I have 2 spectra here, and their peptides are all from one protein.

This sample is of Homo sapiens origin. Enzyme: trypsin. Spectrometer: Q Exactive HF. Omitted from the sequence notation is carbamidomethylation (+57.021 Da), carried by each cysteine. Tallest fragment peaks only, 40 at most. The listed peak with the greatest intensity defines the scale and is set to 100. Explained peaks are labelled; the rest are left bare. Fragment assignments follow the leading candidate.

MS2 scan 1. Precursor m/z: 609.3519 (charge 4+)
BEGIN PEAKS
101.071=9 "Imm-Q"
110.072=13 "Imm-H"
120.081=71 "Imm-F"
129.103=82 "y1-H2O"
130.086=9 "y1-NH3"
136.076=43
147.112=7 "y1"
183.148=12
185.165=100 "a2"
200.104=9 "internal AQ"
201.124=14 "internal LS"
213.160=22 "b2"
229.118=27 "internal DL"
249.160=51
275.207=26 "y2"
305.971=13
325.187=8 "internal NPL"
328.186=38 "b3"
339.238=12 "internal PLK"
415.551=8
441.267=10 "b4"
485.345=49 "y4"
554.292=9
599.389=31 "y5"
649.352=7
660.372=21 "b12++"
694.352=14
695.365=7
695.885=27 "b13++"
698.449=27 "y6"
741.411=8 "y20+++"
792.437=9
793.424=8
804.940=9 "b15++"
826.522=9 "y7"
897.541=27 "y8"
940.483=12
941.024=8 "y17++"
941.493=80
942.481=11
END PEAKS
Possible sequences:
  IVDLIKGQHLSDAFAQVNPLKK | firm, 99%

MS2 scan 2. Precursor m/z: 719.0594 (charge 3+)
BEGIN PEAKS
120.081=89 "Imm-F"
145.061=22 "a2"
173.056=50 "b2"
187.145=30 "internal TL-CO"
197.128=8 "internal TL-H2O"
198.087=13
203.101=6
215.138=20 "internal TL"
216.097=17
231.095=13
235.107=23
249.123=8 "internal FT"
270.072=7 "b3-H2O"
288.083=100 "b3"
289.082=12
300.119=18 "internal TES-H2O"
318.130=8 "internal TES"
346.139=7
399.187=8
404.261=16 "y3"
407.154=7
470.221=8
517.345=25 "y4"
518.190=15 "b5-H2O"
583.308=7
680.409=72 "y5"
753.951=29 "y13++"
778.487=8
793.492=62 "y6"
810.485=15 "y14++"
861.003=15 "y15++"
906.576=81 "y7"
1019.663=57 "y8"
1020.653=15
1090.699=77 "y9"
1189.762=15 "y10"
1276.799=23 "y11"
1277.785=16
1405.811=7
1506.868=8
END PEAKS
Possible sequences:
  DGDFTLTESVAILLYLTRK | firm, 99%

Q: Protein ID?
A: Glutathione S-transferase theta-1 (GSTT1, P30711).

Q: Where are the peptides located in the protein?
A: IVDLIKGQHLSDAFAQVNPLKK (32-53), DGDFTLTESVAILLYLTRK (59-77).

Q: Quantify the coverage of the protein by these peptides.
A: Sequence coverage is 17% (41 of 240 residues).